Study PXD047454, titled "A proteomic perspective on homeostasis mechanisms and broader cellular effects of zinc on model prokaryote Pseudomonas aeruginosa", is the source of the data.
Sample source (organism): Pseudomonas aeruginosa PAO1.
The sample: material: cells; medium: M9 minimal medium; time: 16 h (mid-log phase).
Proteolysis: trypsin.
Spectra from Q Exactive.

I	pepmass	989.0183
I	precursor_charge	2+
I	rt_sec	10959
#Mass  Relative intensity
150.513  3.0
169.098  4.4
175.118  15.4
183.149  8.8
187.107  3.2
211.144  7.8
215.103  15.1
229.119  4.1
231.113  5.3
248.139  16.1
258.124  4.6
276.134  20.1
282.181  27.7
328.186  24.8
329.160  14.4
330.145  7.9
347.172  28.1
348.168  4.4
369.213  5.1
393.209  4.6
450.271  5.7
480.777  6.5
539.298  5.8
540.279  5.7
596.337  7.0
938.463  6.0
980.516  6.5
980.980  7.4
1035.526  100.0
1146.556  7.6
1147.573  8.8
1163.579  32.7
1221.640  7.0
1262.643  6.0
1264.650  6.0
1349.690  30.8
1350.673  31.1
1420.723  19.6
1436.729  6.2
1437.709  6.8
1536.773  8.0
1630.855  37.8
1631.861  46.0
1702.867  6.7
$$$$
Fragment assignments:
169.098,internal AP
175.118,y1
183.149,internal PL-CO
187.107,internal SV
211.144,internal PL
248.139,a2
258.124,b2-H2O
276.134,b2
282.181,internal APL
329.160,b3-H2O
330.145,b3-NH3
347.172,b3
369.213,internal PLAS
539.298,b5-H2O
540.279,b5-NH3
596.337,internal PLASVQ
938.463,y7
980.516,precursor-NH3(2+)
1035.526,y8
1146.556,y9-NH3
1163.579,y9
1262.643,y10
1349.690,y11
1420.723,y12
1630.855,y14
1631.861,y14 iso1
Best candidate: QFAPLASVQPPYNLFER
Estimated confidence: 0.99
Next best: -
PTMs: none; Elemental formula: C93H137N23O25; Mass error: +3.3 ppm; Cleavages seen: 9 of 16; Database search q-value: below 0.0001; Source protein: Probable oxidoreductase (PA1127, Q9I4K8); Protein's organism: Pseudomonas aeruginosa; Residues the ladder does not order: Q1-F2, P4-L5, P11-E16